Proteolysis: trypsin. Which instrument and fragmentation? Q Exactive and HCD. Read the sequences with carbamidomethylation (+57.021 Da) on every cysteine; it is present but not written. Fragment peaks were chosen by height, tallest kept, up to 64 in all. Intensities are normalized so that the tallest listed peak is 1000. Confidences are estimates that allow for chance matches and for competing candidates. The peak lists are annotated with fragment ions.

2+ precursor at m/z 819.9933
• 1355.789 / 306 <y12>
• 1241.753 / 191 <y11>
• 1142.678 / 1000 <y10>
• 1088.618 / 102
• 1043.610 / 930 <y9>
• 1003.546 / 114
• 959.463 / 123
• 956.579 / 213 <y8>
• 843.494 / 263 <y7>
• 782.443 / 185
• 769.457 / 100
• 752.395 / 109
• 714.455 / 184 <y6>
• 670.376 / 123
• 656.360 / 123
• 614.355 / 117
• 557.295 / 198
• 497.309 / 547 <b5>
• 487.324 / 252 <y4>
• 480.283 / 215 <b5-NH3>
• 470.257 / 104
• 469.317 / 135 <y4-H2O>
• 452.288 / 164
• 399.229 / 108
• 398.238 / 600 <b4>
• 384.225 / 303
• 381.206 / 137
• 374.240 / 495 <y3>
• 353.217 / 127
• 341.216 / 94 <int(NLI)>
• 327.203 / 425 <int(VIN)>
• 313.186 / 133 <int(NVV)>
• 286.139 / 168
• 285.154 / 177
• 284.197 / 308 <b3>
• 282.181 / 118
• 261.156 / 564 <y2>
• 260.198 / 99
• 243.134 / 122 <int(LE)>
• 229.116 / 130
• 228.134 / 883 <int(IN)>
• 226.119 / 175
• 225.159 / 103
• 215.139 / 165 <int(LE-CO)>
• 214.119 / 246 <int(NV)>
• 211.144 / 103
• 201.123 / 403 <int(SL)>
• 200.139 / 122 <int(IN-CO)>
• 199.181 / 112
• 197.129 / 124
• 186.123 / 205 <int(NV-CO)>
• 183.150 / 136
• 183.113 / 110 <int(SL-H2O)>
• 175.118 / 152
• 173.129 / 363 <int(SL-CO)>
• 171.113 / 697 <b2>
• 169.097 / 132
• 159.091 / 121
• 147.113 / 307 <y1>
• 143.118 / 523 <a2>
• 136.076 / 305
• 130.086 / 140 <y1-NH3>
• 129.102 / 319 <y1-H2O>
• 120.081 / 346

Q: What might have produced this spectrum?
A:
  AVINVVSLENLIINK	99%

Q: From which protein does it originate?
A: Toll-like receptor (PSYICH_LOCUS4366, A0A9P0G7V2), residues 50 to 64.

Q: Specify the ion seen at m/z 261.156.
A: The peak at m/z 261.156 is assigned to y2, which represents the last 2 residues (NK), charge 1+.